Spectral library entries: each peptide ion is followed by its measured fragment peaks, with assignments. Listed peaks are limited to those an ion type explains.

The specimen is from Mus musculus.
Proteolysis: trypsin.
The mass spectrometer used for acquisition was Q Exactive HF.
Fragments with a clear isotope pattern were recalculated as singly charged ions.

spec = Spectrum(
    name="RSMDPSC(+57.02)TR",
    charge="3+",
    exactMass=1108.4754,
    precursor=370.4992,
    data=[(104.053, 5, "Imm-M"), (112.087, 6, "Imm-R-NH3"), (157.108, 5, "y1-H2O"), (158.092, 7, "y1-NH3"), (175.119, 35, "y1"), (227.114, 5, "b2-NH3"), (244.141, 12, "b2"), (276.167, 16, "y2"), (347.186, 18, "a3"), (375.181, 29, "b3"), (436.198, 45, "y3"), (473.181, 5, "b4-NH3"), (490.208, 100, "b4"), (505.219, 5, "y4-H2O"), (523.230, 43, "y4"), (602.272, 16, "y5-H2O"), (620.282, 43, "y5")]
)
Confidence: 99%

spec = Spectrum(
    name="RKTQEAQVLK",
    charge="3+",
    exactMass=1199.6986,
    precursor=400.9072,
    data=[(101.071, 26, "Imm-Q"), (112.087, 7, "Imm-R-NH3"), (129.102, 100, "y1-H2O"), (130.086, 76, "y1-NH3"), (147.113, 92, "y1"), (242.186, 4, "y2-H2O"), (260.197, 25, "y2"), (285.202, 5, "b2"), (359.265, 4, "y3"), (412.723, 7, "b7-H2O(2+)"), (421.727, 8, "b7(2+)"), (428.215, 4, "internal EAQV"), (471.261, 8, "b8(2+)"), (514.310, 7, "b4"), (558.361, 9, "y5"), (687.402, 4, "y6"), (842.449, 18, "b7"), (1200.705, 7, "p")]
)
Confidence: 99%

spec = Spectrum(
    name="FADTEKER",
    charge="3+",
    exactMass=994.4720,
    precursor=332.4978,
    data=[(102.055, 2, "Imm-E"), (120.081, 100, "Imm-F"), (159.076, 4, "internal AD-CO"), (175.119, 15, "y1"), (187.071, 6, "internal AD"), (191.118, 5, "a2"), (203.102, 4, "internal TE-CO"), (231.097, 2, "internal TE"), (288.118, 1, "internal ADT"), (304.161, 6, "y2"), (389.190, 2, "y6(2+)"), (415.703, 1, "y7-H2O(2+)"), (424.707, 2, "y7(2+)"), (432.256, 9, "y3"), (561.299, 5, "y4"), (662.345, 14, "y5")]
)
Confidence: 99%